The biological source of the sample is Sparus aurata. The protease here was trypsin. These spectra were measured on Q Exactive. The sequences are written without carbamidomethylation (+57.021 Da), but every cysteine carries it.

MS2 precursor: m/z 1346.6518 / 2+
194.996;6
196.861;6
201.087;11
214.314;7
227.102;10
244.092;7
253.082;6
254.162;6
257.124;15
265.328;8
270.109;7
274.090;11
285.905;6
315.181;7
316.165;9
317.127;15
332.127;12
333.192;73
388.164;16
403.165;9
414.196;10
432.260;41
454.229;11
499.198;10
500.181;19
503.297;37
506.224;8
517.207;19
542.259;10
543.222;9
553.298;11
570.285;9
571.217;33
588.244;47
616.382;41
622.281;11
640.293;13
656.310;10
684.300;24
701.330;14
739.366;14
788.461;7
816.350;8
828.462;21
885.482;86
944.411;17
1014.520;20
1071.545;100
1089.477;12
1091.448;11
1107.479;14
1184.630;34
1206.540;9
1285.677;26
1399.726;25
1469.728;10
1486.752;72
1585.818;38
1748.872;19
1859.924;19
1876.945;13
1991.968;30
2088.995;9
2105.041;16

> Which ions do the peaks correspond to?
m/z 333.192: y(2)
m/z 432.260: y(3)
m/z 503.297: y(4)
m/z 616.382: y(5)
m/z 828.462: y(7)
m/z 885.482: y(8)
m/z 1014.520: y(9)
m/z 1071.545: y(10)
m/z 1184.630: y(11)
m/z 1285.677: y(12)
m/z 1399.726: y(13)
m/z 1486.752: y(14)
m/z 1585.818: y(15)
m/z 1748.872: y(16)
m/z 1876.945: y(17)
m/z 1991.968: y(18)
m/z 2105.041: y(19)
m/z 201.087: b(2)
m/z 332.127: b(3)
m/z 403.165: b(4)
m/z 517.207: b(5)
m/z 588.244: b(6)
m/z 701.330: b(7)
m/z 816.350: b(8)
m/z 944.411: b(9)
m/z 1107.479: b(10)
m/z 1206.540: b(11)
m/z 315.181: y(2)-H2O
m/z 316.165: y(2)-NH3
m/z 1469.728: y(14)-NH3
m/z 1859.924: y(17)-NH3
m/z 499.198: b(5)-H2O
m/z 500.181: b(5)-NH3
m/z 571.217: b(6)-NH3
m/z 684.300: b(7)-NH3
m/z 244.092: DQ internal
m/z 257.124: ANA internal
m/z 270.109: GPD internal
m/z 317.127: MAN internal
m/z 388.164: MANA internal
m/z 414.196: NAID internal
m/z 506.224: DQYV internal

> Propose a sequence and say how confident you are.
AEMANAIDQYVSNTIGEGPDLAVWK
Conf.: confident

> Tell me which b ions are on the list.
b2, b3, b4, b5, b6, b7, b8, b9, b10 and b11.

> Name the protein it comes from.
Bifunctional purine biosynthesis protein ATIC (ATIC, A0A671X2J0), residues 493 to 517.